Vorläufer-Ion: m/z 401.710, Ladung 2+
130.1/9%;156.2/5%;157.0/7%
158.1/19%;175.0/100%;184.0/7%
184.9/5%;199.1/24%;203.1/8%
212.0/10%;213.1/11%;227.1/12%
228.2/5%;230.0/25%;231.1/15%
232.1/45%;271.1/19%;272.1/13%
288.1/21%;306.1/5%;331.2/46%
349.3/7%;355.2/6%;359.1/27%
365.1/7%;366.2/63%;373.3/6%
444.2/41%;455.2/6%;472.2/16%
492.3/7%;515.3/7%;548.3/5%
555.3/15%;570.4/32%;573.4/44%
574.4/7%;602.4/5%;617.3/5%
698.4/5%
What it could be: {"NDELVGR": "almost certain"}
Modified residues: none
Formula: C32H55N11O13
Explained intensity: 58%
Bond coverage: 5 of 6
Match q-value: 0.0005
Protein: Domain found in IF2B/IF5 family protein (CGC20_2380, A0A3Q8IE42)
Position in protein: 220-226
Species: Leishmania donovani
Precursor neutral mass: 801.405 Da
Order taken from the database: N1-D2
Labelled peaks:
130.1/9% [n/a];156.2/5% [n/a];157.0/7% [y1-H2O]
158.1/19% [y1-NH3];175.0/100% [y1];184.0/7% [n/a]
184.9/5% [n/a];199.1/24% [n/a];203.1/8% [n/a]
212.0/10% [b2-H2O];213.1/11% [b2-NH3];227.1/12% [n/a]
228.2/5% [n/a];230.0/25% [b2];231.1/15% [n/a]
232.1/45% [y2];271.1/19% [n/a];272.1/13% [n/a]
288.1/21% [n/a];306.1/5% [n/a];331.2/46% [y3]
349.3/7% [n/a];355.2/6% [n/a];359.1/27% [b3]
365.1/7% [n/a];366.2/63% [n/a];373.3/6% [n/a]
444.2/41% [y4];455.2/6% [b4-NH3];472.2/16% [b4]
492.3/7% [n/a];515.3/7% [n/a];548.3/5% [n/a]
555.3/15% [y5-H2O];570.4/32% [n/a];573.4/44% [y5]
574.4/7% [y5 isotope];602.4/5% [n/a];617.3/5% [n/a]
698.4/5% [n/a]

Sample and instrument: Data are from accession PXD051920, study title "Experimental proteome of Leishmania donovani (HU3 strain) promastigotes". The sample under study is from Leishmania donovani. Experimental condition: strain: HU3; material: promastigote cells; time: mid-logarithmic growth phase; medium: RPMI with 10% fetal bovine serum and hemin. Proteins were subjected to digestion with trypsin. The mass spectrometer was LTQ Orbitrap Velos. Fragment m/z values are accurate only to about 0.5.